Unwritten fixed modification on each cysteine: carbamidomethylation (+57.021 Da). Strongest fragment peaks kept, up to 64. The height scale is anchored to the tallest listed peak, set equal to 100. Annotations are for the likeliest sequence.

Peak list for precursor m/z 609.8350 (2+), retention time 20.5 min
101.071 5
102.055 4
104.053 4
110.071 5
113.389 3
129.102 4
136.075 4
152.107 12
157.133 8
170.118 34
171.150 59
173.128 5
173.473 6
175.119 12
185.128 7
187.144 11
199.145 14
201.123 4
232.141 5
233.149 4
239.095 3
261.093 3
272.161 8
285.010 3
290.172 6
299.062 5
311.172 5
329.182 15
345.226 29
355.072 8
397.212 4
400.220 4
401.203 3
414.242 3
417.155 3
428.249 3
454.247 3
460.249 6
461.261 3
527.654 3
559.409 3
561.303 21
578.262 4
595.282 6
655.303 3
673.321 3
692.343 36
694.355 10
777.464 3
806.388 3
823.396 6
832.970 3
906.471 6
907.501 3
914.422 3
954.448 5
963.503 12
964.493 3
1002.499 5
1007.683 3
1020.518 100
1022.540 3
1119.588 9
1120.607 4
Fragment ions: 175.119 = y(1)+ +R, 232.141 = y(2)+ +G, 345.226 = y(3)+ +L, 460.249 = y(4)+ +D, 561.303 = y(5)+ +T, 692.343 = y(6)+ +M, 906.471 = y(7)+ +K[hydroxyisobutyryl], 963.503 = y(8)+ +G, 1020.518 = y(9)+ +G, 1119.588 = y(10)+ +V, 199.145 = b(2)+ +VV, 1002.499 = y(9)-H2O+, 171.150 = a(2)+, 272.161 = internal GK[hydroxyisobutyryl], 329.182 = internal GGK[hydroxyisobutyryl], 428.249 = internal VGGK[hydroxyisobutyryl], 104.053 = M immonium
Peptide call: VVGGK[hydroxyisobutyryl]MTDLGR (0.90)
Mods: hydroxyisobutyrylation on K5
Formula: C51H91N15O17S
Precursor error: +9.5 ppm
Explained intensity: 59%
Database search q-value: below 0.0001
Protein: Regulating synaptic membrane exocytosis protein 1 (Rims1, Q99NE5)
Position in protein: 455-465

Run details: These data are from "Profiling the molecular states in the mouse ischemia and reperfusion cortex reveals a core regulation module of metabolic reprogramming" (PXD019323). This one is from Mus musculus. Cleaved with trypsin. Measured on Q Exactive Plus (HCD).